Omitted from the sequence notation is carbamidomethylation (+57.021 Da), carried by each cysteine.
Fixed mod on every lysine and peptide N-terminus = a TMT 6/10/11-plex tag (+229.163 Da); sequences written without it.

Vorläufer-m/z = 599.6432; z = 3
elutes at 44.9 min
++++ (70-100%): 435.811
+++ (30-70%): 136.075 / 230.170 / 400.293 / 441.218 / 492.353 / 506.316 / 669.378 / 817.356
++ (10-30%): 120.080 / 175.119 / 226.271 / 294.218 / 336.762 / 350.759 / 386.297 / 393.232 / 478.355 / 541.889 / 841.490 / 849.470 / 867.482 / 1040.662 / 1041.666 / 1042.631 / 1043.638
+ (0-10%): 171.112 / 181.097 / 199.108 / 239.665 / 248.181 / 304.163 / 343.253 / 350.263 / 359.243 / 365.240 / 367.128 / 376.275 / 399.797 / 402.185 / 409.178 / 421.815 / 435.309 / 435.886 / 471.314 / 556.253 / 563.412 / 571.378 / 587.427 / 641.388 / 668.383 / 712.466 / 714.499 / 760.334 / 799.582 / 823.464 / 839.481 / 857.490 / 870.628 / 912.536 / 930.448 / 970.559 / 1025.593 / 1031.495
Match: YIYPTIGGFDHER - very high
PTMs: only the fixed ones
Chemical formula: C81[13C]4H122N19[15N]O23
Intensity explained: 43%
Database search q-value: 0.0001
Source protein: NBAS subunit of NRZ tethering complex (NBAS, A2RRP1)
Organism: Homo sapiens
Neutral mass: 1795.908 Da
Residues whose order the peaks leave open: G8-F9
Identified fragments: b3 (669.378), b2 (506.316), imm(Y) (136.075), y7 (817.356), intact tag (230.170), y3 (441.218), b1 (393.232), y1 (175.119), imm(F) (120.080), b5 (867.482), b5-H2O (849.470), y8 (930.448), a1 (365.240), a3 (641.388), y6 (760.334), y2 (304.163), y9 (1031.495), y4 (556.253), y7²⁺ (409.178), a5 (839.481)

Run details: Sample organism: Homo sapiens. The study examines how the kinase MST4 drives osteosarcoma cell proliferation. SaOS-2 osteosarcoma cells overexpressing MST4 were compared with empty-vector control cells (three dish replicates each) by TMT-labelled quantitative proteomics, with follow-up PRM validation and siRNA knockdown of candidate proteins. The proteins underwent trypsin digestion. The fragmentation method was HCD, and the measurements were made on Orbitrap Fusion.